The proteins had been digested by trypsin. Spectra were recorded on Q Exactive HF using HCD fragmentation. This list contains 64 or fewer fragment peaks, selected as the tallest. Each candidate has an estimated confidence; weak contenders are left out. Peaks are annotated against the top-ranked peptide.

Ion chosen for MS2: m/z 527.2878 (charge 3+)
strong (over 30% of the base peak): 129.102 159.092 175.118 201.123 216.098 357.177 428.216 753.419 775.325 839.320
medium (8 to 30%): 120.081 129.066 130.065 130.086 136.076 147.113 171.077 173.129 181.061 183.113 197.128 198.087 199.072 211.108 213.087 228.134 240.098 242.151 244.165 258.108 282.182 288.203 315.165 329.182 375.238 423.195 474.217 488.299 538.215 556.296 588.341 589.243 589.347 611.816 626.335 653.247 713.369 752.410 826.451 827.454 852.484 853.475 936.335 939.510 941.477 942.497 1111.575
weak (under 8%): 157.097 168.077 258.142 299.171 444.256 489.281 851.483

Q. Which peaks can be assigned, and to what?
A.
y1 175.118
y2 288.203
y3 375.238
y4 489.281
y5 626.335
y6 713.369
y7 826.451
y8 941.477
y10 1111.575
y10^2+ 556.296
b2 228.134
y11-17^2+ 611.816
b2-17 211.108

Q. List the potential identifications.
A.
1) VQLQGLDLSHNSLR, 99%

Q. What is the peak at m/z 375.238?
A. The ion observed at m/z 375.238 is y3. It represents the last 3 residues (SLR), charge 1+.

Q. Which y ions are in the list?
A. y1, y2, y3, y4, y5, y6, y7, y8 and y10.

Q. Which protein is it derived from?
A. Monocyte differentiation antigen CD14 (Cd14, P10810), residues 245 to 258.

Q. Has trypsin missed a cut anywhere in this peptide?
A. None present.